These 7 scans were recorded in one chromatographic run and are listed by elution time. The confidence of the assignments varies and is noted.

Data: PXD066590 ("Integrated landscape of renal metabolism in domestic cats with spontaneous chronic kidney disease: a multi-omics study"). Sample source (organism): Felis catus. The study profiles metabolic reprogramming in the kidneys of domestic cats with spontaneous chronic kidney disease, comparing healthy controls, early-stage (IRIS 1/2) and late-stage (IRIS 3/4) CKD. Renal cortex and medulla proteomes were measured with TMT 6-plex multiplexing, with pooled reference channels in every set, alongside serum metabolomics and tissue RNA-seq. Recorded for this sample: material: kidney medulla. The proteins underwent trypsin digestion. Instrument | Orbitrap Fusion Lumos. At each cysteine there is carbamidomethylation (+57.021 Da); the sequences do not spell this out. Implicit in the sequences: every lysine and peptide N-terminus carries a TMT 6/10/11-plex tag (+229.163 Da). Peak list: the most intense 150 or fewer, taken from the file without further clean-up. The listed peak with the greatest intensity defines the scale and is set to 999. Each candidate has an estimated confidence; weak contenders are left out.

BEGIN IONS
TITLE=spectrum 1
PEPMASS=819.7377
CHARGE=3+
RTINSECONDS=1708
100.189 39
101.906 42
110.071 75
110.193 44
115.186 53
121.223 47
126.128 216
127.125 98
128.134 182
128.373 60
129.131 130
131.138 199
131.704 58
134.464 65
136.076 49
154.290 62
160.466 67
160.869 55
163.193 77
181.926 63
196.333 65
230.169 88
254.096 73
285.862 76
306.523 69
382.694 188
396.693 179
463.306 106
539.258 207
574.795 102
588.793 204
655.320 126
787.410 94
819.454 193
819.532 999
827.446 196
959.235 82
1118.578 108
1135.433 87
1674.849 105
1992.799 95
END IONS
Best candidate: CHAGHLN[+0.9840]GVYYQGGSYSK (confidence 55%); something unlisted (confidence 45%)
Peak annotations: 110.071 -> imm H, 126.128 -> tag reporter, 127.125 -> tag reporter, 128.134 -> tag reporter, 129.131 -> tag reporter, 131.138 -> tag reporter, 136.076 -> imm Y, 230.169 -> intact tag, 396.693 -> b5(2+), 463.306 -> y2, 539.258 -> b8(2+), 588.793 -> b9(2+), 655.320 -> b4, 827.446 -> y6, 1118.578 -> y8

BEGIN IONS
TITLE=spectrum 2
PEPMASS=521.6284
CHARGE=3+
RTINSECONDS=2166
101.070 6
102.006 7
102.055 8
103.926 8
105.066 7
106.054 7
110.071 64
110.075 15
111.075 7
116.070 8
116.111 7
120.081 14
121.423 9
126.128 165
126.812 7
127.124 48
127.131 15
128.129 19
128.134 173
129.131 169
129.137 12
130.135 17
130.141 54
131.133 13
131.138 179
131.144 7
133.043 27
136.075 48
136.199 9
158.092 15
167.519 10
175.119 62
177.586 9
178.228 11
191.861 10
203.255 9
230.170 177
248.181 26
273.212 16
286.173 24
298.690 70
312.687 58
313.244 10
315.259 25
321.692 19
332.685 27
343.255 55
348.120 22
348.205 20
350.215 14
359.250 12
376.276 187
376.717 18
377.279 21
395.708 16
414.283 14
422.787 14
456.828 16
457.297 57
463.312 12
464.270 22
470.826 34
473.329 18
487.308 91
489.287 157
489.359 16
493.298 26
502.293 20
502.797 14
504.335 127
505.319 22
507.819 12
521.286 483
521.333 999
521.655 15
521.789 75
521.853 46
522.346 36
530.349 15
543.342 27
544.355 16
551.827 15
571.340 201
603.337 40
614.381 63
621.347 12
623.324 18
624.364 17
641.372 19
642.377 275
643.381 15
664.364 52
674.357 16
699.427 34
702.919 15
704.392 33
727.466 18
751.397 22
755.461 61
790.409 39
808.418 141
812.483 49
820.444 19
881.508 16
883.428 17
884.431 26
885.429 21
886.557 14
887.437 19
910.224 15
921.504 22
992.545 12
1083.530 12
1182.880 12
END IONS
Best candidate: LNNAIGSCQK (confidence 99%)
Precursor error: -1.2 ppm; Protein: 3-hydroxyisobutyryl-CoA hydrolase (HIBCH, A0ABI7ZCK7); Taxon: Felis catus
Peak annotations: 101.070 -> imm Q, 126.128 -> tag reporter, 127.124 -> tag reporter, 127.131 -> tag reporter, 128.129 -> tag reporter, 128.134 -> tag reporter, 129.131 -> tag reporter, 129.137 -> tag reporter, 130.135 -> tag reporter, 130.141 -> tag reporter, 131.133 -> tag reporter, 131.138 -> tag reporter, 131.144 -> tag reporter, 133.043 -> imm C(cam), 230.170 -> intact tag, 315.259 -> a1, 332.685 -> y3(2+), 343.255 -> b1, 359.250 -> y1-17, 376.276 -> y1, 377.279 -> y1 13C, 395.708 -> y5-18(2+), 457.297 -> b2, 487.308 -> y2-17, 504.335 -> y2, 543.342 -> a3, 571.340 -> b3, 614.381 -> a4, 624.364 -> b4-18, 642.377 -> b4, 643.381 -> b4 13C, 664.364 -> y3, 727.466 -> a5, 751.397 -> y4, 755.461 -> b5, 790.409 -> y5-18, 808.418 -> y5, 812.483 -> b6, 881.508 -> b7-18, 921.504 -> y6, 992.545 -> y7

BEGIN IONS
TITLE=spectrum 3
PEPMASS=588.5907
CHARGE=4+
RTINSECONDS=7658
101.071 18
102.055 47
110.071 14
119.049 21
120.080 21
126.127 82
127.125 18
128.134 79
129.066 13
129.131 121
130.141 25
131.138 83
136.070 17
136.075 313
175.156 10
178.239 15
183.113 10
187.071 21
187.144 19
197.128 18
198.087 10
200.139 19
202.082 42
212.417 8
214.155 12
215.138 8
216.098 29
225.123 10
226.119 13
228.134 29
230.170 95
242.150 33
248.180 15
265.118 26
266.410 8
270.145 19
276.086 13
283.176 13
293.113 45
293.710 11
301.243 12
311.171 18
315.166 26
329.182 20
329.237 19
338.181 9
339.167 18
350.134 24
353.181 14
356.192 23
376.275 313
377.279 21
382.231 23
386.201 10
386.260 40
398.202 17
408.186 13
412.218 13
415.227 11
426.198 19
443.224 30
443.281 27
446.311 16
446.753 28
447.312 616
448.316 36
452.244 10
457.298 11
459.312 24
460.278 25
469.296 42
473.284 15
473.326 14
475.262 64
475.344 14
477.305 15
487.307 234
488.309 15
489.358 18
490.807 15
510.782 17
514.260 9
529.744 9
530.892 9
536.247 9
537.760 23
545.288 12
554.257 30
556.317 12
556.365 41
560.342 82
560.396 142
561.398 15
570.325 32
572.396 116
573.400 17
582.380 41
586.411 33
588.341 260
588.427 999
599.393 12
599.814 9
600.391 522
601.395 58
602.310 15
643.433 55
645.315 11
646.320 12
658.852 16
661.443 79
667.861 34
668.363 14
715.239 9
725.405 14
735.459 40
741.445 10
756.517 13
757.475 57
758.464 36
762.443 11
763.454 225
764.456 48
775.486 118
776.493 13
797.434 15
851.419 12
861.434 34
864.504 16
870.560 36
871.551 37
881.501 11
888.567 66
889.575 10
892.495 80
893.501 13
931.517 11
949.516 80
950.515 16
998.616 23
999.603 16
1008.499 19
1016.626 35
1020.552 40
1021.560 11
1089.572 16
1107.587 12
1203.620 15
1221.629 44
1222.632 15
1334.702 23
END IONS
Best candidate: VGTIYEGASNIQLNTIAK via the M+1 peak (confidence 99%)
Protein: Short/branched chain specific acyl-CoA dehydrogenase, mitochondrial (ACADSB, A0ABI7X857); Taxon: Felis catus
Peak annotations: 101.071 -> imm Q, 102.055 -> imm E, 126.127 -> tag reporter, 127.125 -> tag reporter, 128.134 -> tag reporter, 129.066 -> int(GA), 129.131 -> tag reporter, 130.141 -> tag reporter, 131.138 -> tag reporter, 136.075 -> imm Y, 187.071 -> int(EG), 187.144 -> int(TI-28), 197.128 -> int(TI-18), 198.087 -> int(NT-18), 200.139 -> int(NI-28), 202.082 -> int(SN), 214.155 -> int(IQ-28), 215.138 -> int(TI), 216.098 -> int(NT), 228.134 -> int(NI), 230.170 -> intact tag, 242.150 -> int(IQ), 265.118 -> int(YE-28), 293.113 -> int(YE), 301.243 -> a1, 311.171 -> int(LNT-18), 315.166 -> int(SNI), 329.182 -> int(LNT), 329.237 -> b1, 350.134 -> int(YEG), 356.192 -> int(NIQ), 376.275 -> y1, 377.279 -> y1 13C, 386.201 -> int(ASNI), 386.260 -> b2, 443.224 -> int(SNIQ), 447.312 -> y2, 448.316 -> y2 13C, 459.312 -> a3, 469.296 -> b3-18, 487.307 -> b3, 488.309 -> b3 13C, 560.396 -> y3, 561.398 -> y3 13C, 572.396 -> a4, 573.400 -> a4 13C, 582.380 -> b4-18, 588.341 -> precursor(4+), 600.391 -> b4, 601.395 -> b4 13C, 643.433 -> y4-18, 661.443 -> y4, 735.459 -> a5, 757.475 -> y5-18, 758.464 -> y5-17, 763.454 -> b5, 764.456 -> b5 13C, 775.486 -> y5, 776.493 -> y5 13C, 864.504 -> a6, 870.560 -> y6-18, 871.551 -> y6-17, 888.567 -> y6, 889.575 -> y6 13C, 892.495 -> b6, 893.501 -> b6 13C, 949.516 -> b7, 950.515 -> b7 13C, 998.616 -> y7-18, 999.603 -> y7-17, 1016.626 -> y7, 1020.552 -> b8, 1021.560 -> b8 13C, 1089.572 -> b9-18, 1107.587 -> b9, 1203.620 -> b10-18, 1221.629 -> b10, 1222.632 -> b10 13C, 1334.702 -> b11

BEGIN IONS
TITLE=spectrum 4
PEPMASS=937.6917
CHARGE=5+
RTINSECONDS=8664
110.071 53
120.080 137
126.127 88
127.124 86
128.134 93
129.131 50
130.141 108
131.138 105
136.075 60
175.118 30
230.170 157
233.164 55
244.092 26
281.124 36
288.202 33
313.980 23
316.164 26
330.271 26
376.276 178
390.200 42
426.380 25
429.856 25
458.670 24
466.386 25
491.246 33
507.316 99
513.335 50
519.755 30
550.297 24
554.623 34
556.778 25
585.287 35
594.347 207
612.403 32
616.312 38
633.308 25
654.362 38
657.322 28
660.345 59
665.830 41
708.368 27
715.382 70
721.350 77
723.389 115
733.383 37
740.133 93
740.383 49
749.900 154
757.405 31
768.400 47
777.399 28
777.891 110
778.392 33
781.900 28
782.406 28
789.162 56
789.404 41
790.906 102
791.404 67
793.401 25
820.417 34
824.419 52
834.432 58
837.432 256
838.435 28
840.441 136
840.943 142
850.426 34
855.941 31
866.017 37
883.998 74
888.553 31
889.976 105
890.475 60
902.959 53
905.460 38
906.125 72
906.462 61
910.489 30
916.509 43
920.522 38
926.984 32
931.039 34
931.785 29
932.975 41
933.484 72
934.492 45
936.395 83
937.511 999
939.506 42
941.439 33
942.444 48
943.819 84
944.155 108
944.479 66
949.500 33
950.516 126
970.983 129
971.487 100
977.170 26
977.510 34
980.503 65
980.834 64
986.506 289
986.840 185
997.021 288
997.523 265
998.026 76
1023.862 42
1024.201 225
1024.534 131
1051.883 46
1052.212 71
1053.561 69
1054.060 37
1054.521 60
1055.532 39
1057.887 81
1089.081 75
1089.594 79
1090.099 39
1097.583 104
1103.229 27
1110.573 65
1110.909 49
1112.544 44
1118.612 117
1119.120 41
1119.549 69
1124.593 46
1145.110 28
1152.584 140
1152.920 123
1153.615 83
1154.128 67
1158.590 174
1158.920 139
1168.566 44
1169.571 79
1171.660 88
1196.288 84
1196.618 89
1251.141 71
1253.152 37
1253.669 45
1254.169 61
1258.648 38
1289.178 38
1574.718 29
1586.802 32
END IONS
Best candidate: AEGEVHEGFQQLLHTLNRPDSQLQLTTGSGLFINESMK via the M+1 peak (confidence 98%)
Protein: Serpin domain-containing protein (SERPINA4, A0ABI7Y024); Taxon: Felis catus
Peak annotations: 110.071 -> imm H, 120.080 -> imm F, 126.127 -> tag reporter, 127.124 -> tag reporter, 128.134 -> tag reporter, 129.131 -> tag reporter, 130.141 -> tag reporter, 131.138 -> tag reporter, 230.170 -> intact tag, 244.092 -> int(NE), 376.276 -> y1, 491.246 -> b7(2+), 507.316 -> y2, 519.755 -> b8(2+), 594.347 -> y3, 616.312 -> b4, 657.322 -> b10(2+), 715.382 -> b5, 721.350 -> b11(2+), 723.389 -> y4, 777.891 -> b12(2+), 778.392 -> b12(2+) 13C, 834.432 -> b13(2+), 837.432 -> y5, 838.435 -> y5 13C, 902.959 -> b14(2+), 906.125 -> b22(3+), 906.462 -> b22(3+) 13C, 933.484 -> y6-17, 934.492 -> y6-17 13C, 943.819 -> b23(3+), 944.155 -> b23(3+) 13C, 950.516 -> y6, 986.506 -> b24(3+), 986.840 -> b24(3+) 13C, 1024.201 -> b25(3+), 1024.534 -> b25(3+) 13C, 1057.887 -> b26(3+), 1097.583 -> y7, 1110.573 -> b28(3+), 1110.909 -> b28(3+) 13C, 1158.590 -> b30(3+), 1158.920 -> b30(3+) 13C, 1196.288 -> b31(3+), 1196.618 -> b31(3+) 13C, 1251.141 -> b20(2+)

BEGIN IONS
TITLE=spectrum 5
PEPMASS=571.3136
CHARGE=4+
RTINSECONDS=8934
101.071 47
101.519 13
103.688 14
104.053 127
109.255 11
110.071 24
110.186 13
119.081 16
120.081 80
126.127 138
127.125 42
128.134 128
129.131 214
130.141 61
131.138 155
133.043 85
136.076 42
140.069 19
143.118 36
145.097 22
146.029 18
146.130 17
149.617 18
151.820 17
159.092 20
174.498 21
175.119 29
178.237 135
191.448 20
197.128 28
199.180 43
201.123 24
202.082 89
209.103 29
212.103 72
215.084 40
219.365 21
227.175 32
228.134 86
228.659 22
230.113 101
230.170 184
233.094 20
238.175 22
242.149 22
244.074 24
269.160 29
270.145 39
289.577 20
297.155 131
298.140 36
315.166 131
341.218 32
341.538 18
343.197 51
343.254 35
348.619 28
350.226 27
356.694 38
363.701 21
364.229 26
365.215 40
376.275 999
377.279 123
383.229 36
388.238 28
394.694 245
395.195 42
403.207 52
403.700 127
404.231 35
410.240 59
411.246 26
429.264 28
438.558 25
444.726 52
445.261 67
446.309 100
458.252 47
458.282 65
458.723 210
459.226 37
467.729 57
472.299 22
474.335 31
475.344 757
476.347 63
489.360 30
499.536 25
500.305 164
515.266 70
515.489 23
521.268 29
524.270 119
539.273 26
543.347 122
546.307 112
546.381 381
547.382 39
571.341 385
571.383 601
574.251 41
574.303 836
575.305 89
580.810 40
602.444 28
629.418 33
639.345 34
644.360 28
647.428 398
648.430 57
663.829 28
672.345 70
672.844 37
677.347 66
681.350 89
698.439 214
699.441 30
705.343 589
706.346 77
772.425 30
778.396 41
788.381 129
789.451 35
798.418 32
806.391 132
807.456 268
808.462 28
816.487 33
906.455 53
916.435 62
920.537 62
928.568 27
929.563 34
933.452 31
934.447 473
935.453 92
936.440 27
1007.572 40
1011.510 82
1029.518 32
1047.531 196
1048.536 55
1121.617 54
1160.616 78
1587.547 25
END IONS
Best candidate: GTGEMTQLLNSLCTAVK via the M+1 peak (confidence 99%)
Protein: Fructose-1,6-bisphosphatase 1 (FBP1, A0ABI7WF20); Taxon: Felis catus
Peak annotations: 101.071 -> imm Q, 104.053 -> imm M, 126.127 -> tag reporter, 127.125 -> tag reporter, 128.134 -> tag reporter, 129.131 -> tag reporter, 130.141 -> tag reporter, 131.138 -> tag reporter, 133.043 -> imm C(cam), 199.180 -> int(LL-28), 201.123 -> int(SL), 202.082 -> int(NS), 212.103 -> int(TQ-18), 215.084 -> int(MT-18), 227.175 -> int(LL), 228.134 -> int(LN), 230.113 -> int(TQ), 230.170 -> intact tag, 233.094 -> int(MT), 238.175 -> y2(2+), 242.149 -> int(QL), 297.155 -> int(LNS-18), 315.166 -> int(LNS), 341.218 -> int(LLN), 343.197 -> int(TQL), 376.275 -> y1, 377.279 -> y1 13C, 388.238 -> b2, 404.231 -> y5(2+), 445.261 -> b3, 475.344 -> y2, 476.347 -> y2 13C, 546.307 -> a4, 546.381 -> y3, 547.382 -> y3 13C, 574.303 -> b4, 575.305 -> b4 13C, 629.418 -> y4-18, 647.428 -> y4, 648.430 -> y4 13C, 677.347 -> a5, 705.343 -> b5, 706.346 -> b5 13C, 778.396 -> a6, 788.381 -> b6-18, 789.451 -> y5-18, 806.391 -> b6, 807.456 -> y5, 808.462 -> y5 13C, 906.455 -> a7, 916.435 -> b7-18, 920.537 -> y6, 934.447 -> b7, 935.453 -> b7 13C, 1007.572 -> y7, 1029.518 -> b8-18, 1047.531 -> b8, 1048.536 -> b8 13C, 1121.617 -> y8, 1160.616 -> b9

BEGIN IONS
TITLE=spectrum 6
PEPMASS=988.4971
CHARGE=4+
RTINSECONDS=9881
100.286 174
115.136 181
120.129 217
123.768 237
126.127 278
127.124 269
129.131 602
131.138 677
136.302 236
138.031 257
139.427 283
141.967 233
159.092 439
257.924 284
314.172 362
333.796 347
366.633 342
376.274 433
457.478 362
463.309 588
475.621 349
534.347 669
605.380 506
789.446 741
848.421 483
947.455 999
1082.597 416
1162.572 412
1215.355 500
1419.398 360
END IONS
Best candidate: FALNNPEM[+15.9949]VEGLVLINVNPCAEGWMDWAASK via the M+1 peak (confidence 55%); something unlisted (confidence 45%)
Peak annotations: 126.127 -> tag reporter, 127.124 -> tag reporter, 129.131 -> tag reporter, 131.138 -> tag reporter, 159.092 -> imm W, 376.274 -> y1, 463.309 -> y2, 534.347 -> y3, 605.380 -> y4, 789.446 -> b5, 1162.572 -> b8

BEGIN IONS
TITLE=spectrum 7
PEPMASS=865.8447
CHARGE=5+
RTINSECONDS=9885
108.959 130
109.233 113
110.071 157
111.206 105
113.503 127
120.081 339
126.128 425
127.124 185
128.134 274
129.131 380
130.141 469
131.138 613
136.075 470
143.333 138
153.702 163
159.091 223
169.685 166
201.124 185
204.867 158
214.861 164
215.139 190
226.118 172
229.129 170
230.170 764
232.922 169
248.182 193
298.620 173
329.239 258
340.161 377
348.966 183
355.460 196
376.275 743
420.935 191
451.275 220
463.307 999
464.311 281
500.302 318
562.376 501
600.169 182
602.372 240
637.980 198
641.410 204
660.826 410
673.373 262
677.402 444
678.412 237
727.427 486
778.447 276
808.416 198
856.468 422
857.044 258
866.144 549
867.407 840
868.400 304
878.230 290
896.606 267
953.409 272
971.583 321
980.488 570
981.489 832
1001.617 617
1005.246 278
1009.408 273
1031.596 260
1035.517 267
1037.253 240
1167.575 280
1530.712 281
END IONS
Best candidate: VGNVQELSELSEQVLETLHDAMHETLCPGVTDVSK via the M+2 peak (confidence 90%)
Protein: Collagen type VI alpha 3 chain (COL6A3, A0ABI7X184); Taxon: Felis catus
Peak annotations: 110.071 -> imm H, 126.128 -> tag reporter, 127.124 -> tag reporter, 128.134 -> tag reporter, 129.131 -> tag reporter, 130.141 -> tag reporter, 131.138 -> tag reporter, 230.170 -> intact tag, 329.239 -> b1, 376.275 -> y1, 463.307 -> y2, 464.311 -> y2 13C, 500.302 -> b3, 562.376 -> y3, 677.402 -> y4, 727.427 -> b5, 778.447 -> y5, 856.468 -> b6, 1031.596 -> y8